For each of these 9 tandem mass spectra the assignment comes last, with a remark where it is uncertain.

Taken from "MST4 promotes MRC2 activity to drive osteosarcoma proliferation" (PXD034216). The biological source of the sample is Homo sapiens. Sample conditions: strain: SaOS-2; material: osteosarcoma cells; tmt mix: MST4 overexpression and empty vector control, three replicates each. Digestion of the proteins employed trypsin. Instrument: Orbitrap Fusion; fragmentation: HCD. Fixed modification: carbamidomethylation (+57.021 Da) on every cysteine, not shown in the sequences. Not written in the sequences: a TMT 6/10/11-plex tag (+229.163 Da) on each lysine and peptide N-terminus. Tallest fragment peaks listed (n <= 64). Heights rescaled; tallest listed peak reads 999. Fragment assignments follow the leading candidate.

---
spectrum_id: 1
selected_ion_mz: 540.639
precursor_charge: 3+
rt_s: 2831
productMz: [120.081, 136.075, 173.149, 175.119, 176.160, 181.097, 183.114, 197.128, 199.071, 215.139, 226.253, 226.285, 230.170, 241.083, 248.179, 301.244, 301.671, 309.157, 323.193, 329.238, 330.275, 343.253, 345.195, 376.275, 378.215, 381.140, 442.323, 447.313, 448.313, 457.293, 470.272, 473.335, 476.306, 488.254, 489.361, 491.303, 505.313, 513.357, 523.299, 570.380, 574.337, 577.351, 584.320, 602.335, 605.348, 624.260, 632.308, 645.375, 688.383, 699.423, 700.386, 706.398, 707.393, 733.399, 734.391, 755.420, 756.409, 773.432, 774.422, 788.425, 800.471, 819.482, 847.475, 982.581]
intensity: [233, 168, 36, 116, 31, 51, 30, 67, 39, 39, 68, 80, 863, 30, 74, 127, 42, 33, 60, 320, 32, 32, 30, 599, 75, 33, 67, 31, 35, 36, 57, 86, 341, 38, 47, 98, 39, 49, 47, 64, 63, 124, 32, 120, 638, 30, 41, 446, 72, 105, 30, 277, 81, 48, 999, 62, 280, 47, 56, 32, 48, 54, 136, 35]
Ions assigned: 376.28 (y_1); 491.30 (y_2); 574.34 (y_3); 645.38 (y_4); 323.19 (y_4^2+); 773.43 (y_5); 329.24 (b_1); 476.31 (b_2); 605.35 (b_3); 734.39 (b_4); 847.48 (b_5); 755.42 (y_5-H2O); 756.41 (y_5-NH3); 378.22 (y_5-H2O^2+); 301.24 (a_1); 448.31 (a_2); 577.35 (a_3); 706.40 (a_4); 819.48 (a_5); 199.07 (internal-T[-18.0106]D); 120.08 (imm F); 230.17 (intact tag)
ID: VFEELQAT[-18.0106]DK
Conf.: 90%
Other candidates: nothing close
PTMs: dehydration on T8; Matched intensity: 72%; Order not fixed by the main ion series: none

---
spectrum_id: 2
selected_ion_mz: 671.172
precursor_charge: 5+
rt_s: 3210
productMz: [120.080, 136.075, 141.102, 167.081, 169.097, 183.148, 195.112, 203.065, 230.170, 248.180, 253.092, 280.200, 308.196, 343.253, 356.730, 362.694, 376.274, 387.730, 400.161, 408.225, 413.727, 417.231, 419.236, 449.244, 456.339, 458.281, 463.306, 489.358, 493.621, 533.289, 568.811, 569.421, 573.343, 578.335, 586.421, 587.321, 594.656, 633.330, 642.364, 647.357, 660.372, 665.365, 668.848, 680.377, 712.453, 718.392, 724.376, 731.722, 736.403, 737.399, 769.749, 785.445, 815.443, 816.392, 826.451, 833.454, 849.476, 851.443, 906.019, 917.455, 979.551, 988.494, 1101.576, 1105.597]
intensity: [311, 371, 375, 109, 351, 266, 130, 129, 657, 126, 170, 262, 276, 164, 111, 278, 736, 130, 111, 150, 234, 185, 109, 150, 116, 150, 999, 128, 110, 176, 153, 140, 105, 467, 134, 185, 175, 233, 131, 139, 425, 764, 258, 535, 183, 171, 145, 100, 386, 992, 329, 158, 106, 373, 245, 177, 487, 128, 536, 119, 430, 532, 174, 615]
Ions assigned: 376.27 (y_1); 463.31 (y_2); 578.34 (y_3); 665.37 (y_4); 736.40 (y_5); 833.45 (y_6); 417.23 (y_6^2+); 343.25 (b_1); 458.28 (b_2); 587.32 (b_3); 816.39 (b_5); 680.38 (b_8^2+); 785.45 (b_10^2+); 849.48 (b_11^2+); 906.02 (b_12^2+); 979.55 (b_13^2+); 1105.60 (b_15^2+); 737.40 (b_15^3+); 769.75 (b_16^3+); 647.36 (y_4-H2O); 718.39 (y_5-H2O); 815.44 (y_6-H2O); 408.23 (y_6-H2O^2+); 141.10 (internal-PA-CO); 169.10 (internal-PA); 195.11 (internal-PP); 203.07 (internal-SD); 253.09 (internal-HD); 308.20 (internal-PPL); 400.16 (internal-FHD); 120.08 (imm F); 230.17 (intact tag)
ID: IDENDVSKPLQIFHDPPLPASDSK via the M+2 peak
Conf.: 99%
Other candidates: nothing close
PTMs: only the fixed ones; Matched intensity: 66%; Order not fixed by the main ion series: N4-D5, V6-K8, P9-L10, H14-D15, P17-L18

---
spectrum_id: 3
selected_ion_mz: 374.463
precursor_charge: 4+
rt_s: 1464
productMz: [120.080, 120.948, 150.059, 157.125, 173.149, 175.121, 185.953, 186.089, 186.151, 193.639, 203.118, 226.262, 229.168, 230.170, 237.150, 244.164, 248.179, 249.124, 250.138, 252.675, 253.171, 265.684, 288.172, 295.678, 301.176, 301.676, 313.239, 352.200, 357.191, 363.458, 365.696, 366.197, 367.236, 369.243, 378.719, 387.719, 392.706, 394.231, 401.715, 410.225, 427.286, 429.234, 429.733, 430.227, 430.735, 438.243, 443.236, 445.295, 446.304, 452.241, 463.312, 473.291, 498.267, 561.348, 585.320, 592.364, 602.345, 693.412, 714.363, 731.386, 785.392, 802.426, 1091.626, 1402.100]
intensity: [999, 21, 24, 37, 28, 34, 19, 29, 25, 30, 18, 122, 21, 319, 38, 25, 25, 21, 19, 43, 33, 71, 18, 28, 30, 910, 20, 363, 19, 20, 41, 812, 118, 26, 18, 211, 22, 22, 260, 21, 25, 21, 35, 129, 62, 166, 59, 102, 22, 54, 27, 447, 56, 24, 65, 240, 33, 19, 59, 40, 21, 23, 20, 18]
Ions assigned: 445.30 (y_2); 592.36 (y_3); 693.41 (y_4); 193.64 (b_1^2+); 244.16 (b_2^2+); 602.35 (b_3); 301.68 (b_3^2+); 731.39 (b_4); 366.20 (b_4^2+); 802.43 (b_5); 401.72 (b_5^2+); 452.24 (b_6^2+); 427.29 (y_2-H2O); 288.17 (y_3-NH3^2+); 438.24 (y_6-H2O^2+); 585.32 (b_3-NH3); 714.36 (b_4-NH3); 357.19 (b_4-H2O^2+); 785.39 (b_5-NH3); 392.71 (b_5-H2O^2+); 443.24 (b_6-H2O^2+); 249.12 (internal-TF); 120.08 (imm F); 230.17 (intact tag)
ID: RTDEATFS[-18.0106]K
Conf.: 90%
Other candidates: nothing close
PTMs: dehydration on S8; Matched intensity: 65%; Order not fixed by the main ion series: S8-K9

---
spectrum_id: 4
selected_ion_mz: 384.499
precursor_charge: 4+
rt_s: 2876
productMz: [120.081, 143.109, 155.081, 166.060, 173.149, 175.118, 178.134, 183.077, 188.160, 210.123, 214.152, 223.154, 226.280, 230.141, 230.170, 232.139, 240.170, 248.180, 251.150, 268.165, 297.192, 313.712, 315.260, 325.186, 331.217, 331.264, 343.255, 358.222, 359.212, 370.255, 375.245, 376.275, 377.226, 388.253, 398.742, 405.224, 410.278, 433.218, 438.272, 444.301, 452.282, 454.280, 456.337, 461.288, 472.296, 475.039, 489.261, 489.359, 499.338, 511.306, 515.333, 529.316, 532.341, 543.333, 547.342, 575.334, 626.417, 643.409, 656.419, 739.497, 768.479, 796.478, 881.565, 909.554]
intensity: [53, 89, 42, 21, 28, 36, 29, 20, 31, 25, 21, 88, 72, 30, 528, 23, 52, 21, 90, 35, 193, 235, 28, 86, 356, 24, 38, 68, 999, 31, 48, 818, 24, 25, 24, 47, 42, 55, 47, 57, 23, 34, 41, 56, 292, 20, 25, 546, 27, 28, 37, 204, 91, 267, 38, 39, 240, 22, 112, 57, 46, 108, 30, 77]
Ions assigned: 376.28 (y_1); 489.36 (y_2); 626.42 (y_3); 313.71 (y_3^2+); 739.50 (y_4); 370.26 (y_4^2+); 532.34 (y_8^2+); 359.21 (b_1); 472.30 (b_2); 529.32 (b_3); 796.48 (b_6); 909.55 (b_7); 454.28 (b_2-H2O); 511.31 (b_3-H2O); 331.22 (a_1); 444.30 (a_2); 768.48 (a_6); 881.57 (a_7); 155.08 (internal-T[-18.0106]A); 223.15 (internal-LH-CO); 251.15 (internal-LH); 268.17 (internal-IT[-18.0106]A); 325.19 (internal-GIT[-18.0106]A); 405.22 (internal-T[-18.0106]ALH); 230.17 (intact tag)
ID: ELGIT[-18.0106]ALHIK
Conf.: 85%
Other candidates: nothing close
PTMs: dehydration on T5; Matched intensity: 73%; Order not fixed by the main ion series: I4-A6

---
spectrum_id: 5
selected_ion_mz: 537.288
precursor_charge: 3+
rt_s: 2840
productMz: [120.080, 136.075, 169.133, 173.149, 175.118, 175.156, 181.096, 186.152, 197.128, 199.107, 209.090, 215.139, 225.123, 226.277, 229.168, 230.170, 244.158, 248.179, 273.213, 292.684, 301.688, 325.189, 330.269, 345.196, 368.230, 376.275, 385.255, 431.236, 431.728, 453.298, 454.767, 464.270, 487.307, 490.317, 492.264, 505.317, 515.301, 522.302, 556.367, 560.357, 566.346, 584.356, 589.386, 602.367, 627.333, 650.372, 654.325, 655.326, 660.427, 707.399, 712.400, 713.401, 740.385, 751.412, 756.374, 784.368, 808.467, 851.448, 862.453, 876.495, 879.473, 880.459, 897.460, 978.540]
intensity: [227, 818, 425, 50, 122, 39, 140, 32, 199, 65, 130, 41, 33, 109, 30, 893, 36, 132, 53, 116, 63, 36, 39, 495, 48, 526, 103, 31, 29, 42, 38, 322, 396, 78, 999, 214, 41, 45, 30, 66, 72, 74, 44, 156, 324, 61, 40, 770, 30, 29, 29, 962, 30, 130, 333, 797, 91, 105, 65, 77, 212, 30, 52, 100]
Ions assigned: none
ID: unassigned

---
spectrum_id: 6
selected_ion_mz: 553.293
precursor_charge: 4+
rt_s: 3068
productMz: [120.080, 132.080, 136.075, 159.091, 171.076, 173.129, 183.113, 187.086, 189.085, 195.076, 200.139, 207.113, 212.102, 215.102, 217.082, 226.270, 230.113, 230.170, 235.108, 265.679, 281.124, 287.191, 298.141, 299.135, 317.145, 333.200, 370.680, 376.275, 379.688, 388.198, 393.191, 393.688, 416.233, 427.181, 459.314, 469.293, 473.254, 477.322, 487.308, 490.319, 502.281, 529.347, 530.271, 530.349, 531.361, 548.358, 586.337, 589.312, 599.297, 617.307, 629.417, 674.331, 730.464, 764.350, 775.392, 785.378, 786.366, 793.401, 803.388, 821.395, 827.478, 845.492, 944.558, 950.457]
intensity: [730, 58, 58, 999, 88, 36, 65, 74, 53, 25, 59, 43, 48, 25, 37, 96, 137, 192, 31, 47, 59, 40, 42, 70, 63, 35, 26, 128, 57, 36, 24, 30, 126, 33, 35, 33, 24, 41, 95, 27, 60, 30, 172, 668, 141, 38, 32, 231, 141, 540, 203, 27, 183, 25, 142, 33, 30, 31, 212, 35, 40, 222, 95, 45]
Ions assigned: none
ID: unidentified

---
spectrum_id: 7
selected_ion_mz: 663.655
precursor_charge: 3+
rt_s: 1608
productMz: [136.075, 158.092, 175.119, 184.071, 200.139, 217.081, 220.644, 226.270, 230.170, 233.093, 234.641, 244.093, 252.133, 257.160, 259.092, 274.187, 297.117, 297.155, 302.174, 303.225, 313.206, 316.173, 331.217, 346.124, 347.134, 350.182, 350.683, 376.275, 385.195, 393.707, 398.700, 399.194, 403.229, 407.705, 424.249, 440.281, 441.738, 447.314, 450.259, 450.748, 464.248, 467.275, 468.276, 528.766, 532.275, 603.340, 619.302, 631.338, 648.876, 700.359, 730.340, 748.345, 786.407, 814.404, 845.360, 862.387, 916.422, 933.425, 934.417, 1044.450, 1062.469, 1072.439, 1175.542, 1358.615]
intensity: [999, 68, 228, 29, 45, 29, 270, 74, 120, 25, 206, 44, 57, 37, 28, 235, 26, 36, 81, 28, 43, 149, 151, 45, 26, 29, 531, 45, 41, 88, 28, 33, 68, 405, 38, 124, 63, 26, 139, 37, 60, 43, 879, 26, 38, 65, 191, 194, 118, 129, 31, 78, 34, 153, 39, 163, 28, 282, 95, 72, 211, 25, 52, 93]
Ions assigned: 175.12 (y_1); 274.19 (y_2); 403.23 (y_3); 532.28 (y_4); 619.30 (y_5); 748.35 (y_6); 862.39 (y_7); 933.43 (y_8); 1062.47 (y_9); 1175.54 (y_10); 1358.62 (y_12); 331.22 (b_1); 468.28 (b_2); 234.64 (b_2^2+); 631.34 (b_3); 316.17 (b_3^2+); 700.36 (b_4); 350.68 (b_4^2+); 814.40 (b_5); 407.71 (b_5^2+); 464.25 (b_6^2+); 528.77 (b_7^2+); 158.09 (y_1-NH3); 257.16 (y_2-NH3); 730.34 (y_6-H2O); 845.36 (y_7-NH3); 1044.45 (y_9-H2O); 398.70 (b_5-H2O^2+); 399.19 (b_5-NH3^2+); 303.23 (a_1); 440.28 (a_2); 603.34 (a_3); 786.41 (a_5); 184.07 (internal-S[-18.0106]N); 217.08 (internal-ES); 233.09 (internal-YS[-18.0106]); 244.09 (internal-NE); 259.09 (internal-EE); 297.16 (internal-S[-18.0106]NI); 346.12 (internal-ESE); 347.13 (internal-YS[-18.0106]N); 136.08 (imm Y); 230.17 (intact tag)
ID: THYS[-18.0106]NIEANESEEVR
Conf.: 90%
Other candidates: nothing close
PTMs: dehydration on S4; Matched intensity: 82%; Order not fixed by the main ion series: none

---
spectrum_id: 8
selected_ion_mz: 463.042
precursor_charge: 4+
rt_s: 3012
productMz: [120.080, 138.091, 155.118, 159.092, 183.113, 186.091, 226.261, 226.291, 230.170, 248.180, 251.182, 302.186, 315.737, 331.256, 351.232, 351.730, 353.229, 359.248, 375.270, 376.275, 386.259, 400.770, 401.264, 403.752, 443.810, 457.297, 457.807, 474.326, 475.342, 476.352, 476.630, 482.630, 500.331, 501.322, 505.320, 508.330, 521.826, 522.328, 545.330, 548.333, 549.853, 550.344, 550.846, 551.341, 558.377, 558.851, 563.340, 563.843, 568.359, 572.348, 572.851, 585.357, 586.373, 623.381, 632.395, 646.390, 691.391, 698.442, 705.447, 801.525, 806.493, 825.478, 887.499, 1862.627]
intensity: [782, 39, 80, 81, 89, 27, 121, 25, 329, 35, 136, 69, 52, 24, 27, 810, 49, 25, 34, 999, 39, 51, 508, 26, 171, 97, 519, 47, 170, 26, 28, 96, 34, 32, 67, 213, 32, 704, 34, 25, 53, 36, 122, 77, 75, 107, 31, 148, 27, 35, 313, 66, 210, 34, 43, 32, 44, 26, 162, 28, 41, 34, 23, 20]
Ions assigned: 376.28 (y_1); 475.34 (y_2); 558.38 (y_3); 705.45 (y_4); 353.23 (y_4^2+); 806.49 (y_5); 403.75 (y_5^2+); 351.73 (b_2^2+); 801.53 (b_3); 401.26 (b_3^2+); 457.81 (b_4^2+); 522.33 (b_5^2+); 572.85 (b_6^2+); 646.39 (b_7^2+); 359.25 (y_1-NH3); 563.84 (b_6-H2O^2+); 155.12 (internal-T[-18.0106]V-CO); 183.11 (internal-T[-18.0106]V); 120.08 (imm F); 230.17 (intact tag)
ID: KDVLETFT[-18.0106]VK
Conf.: 90%
Other candidates: nothing close
PTMs: dehydration on T8; Matched intensity: 69%; Order not fixed by the main ion series: K1-D2

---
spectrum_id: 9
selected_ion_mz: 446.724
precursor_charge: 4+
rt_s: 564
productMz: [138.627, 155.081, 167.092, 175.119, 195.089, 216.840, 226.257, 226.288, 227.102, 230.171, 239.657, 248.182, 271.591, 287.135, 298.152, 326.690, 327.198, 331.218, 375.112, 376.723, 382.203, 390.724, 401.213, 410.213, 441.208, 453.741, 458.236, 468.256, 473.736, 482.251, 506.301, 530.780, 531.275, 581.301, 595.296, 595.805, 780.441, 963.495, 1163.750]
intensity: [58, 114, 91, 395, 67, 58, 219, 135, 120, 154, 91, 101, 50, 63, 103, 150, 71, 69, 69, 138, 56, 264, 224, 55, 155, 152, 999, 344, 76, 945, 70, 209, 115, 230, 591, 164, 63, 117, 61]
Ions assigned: 175.12 (y_1); 401.21 (y_3); 458.24 (y_4); 595.30 (y_5); 298.15 (y_5^2+); 326.69 (b_3^2+); 780.44 (b_4); 390.72 (b_4^2+); 453.74 (b_6^2+); 963.50 (b_7); 482.25 (b_7^2+); 530.78 (b_8^2+); 287.14 (y_2-NH3); 441.21 (y_4-NH3); 506.30 (b_2-NH3); 382.20 (b_4-NH3^2+); 473.74 (b_7-NH3^2+); 155.08 (internal-GP); 167.09 (internal-HG-CO); 195.09 (internal-HG); 227.10 (internal-PE); 230.17 (intact tag)
ID: RHEQS[-18.0106]GGPEHGPER
Conf.: 85%
Other candidates: nothing close
PTMs: dehydration on S5; Matched intensity: 72%; Order not fixed by the main ion series: R1-E3, S5-G6, P12-E13